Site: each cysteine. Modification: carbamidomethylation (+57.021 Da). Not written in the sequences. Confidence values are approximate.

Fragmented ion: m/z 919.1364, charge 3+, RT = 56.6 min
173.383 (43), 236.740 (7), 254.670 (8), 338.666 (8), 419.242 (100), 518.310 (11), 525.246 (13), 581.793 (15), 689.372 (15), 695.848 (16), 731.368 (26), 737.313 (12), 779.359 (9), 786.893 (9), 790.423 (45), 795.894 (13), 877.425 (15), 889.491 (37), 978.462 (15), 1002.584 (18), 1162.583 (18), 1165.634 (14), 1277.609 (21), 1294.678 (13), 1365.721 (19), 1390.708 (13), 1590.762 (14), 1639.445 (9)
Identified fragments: [(419.242, "y3"), (790.423, "y7"), (889.491, "y8"), (1277.609, "b12"), (1365.721, "y12"), (1002.584, "y9"), (1162.583, "b11"), (978.462, "b9"), (689.372, "y6"), (1165.634, "y10"), (1590.762, "b15"), (1390.708, "b13"), (1294.678, "y11"), (737.313, "b7"), (518.310, "y4")]
Ranking: {"QAASSEYLQAIDIAEYLVTNGVPFR": "high"}
PTMs: none; Theoretical neutral mass: 2754.3865 Da; Precursor error: +0.3 ppm; Matched intensity: 66%; Backbone bonds with an ion: 13 of 24; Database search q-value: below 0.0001; Precursor neutral mass: 2754.387 Da; Order not fixed by the main ion series: Q1-Y7, L8-Q9, A10-I11, N20-G21, P23-R25

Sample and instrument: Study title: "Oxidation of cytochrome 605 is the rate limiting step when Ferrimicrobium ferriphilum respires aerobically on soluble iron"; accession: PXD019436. The analysed material came from Ferrimicrobium acidiphilum DSM 19497. The digesting enzyme was trypsin. The instrument in this experiment was Orbitrap Fusion; ions were fragmented by HCD.